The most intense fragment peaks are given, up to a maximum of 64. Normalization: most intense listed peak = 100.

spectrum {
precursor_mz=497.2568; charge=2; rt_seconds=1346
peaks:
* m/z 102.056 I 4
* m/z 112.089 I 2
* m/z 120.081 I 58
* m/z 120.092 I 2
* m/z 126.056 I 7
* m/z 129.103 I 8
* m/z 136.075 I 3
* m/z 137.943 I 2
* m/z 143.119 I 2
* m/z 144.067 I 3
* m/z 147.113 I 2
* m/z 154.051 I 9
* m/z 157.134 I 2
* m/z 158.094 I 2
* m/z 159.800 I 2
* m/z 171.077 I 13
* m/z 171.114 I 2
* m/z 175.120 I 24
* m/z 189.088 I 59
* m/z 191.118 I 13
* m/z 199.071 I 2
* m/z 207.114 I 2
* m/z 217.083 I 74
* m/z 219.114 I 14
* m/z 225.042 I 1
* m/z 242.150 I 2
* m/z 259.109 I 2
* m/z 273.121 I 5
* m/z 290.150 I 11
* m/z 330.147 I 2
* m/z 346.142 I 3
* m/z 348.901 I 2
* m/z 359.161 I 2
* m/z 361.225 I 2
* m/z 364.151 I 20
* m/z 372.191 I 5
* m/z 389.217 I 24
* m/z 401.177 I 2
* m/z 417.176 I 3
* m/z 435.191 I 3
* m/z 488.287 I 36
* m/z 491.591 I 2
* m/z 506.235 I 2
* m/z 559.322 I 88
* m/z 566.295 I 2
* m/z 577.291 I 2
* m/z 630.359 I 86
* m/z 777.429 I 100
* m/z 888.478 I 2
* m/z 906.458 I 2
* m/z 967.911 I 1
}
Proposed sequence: SEFAAVVDR 99%
Formula: C43H68N12O15; Precursor mass error: +6.4 ppm; Share of listed intensity explained: 89%; Measured neutral mass: 992.499 Da; Residues whose order the peaks leave open: none
Peaks accounted for: y1 = 175.120; y2 = 290.150; y3 = 389.217; y4 = 488.287; y5 = 559.322; y6 = 630.359; y7 = 777.429; y8 = 906.458; b2 = 217.083; b3 = 364.151; b4 = 435.191; y1-NH3 = 158.094; y2-NH3 = 273.121; y3-NH3 = 372.191; b2-H2O = 199.071; b3-H2O = 346.142; b4-H2O = 417.176; a2 = 189.088; int AV-CO = 143.119; int AV = 171.114; int FA-CO = 191.118; int FA = 219.114; int AAV = 242.150; immonium E = 102.056; immonium R-NH3 = 112.089; immonium F = 120.081

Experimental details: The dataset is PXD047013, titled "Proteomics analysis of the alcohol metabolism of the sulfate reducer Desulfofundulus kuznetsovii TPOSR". The biological source of the sample is Desulfofundulus sp. TPOSR. Sample details: strain: TPOSR (DSM 110707); genome: GCF_011393055.1; material: cells; treatment: lactate (20 mM) as electron donor; time: mid-exponential phase. Cleavage enzyme: trypsin. These are HCD spectra acquired on Orbitrap Exploris 480.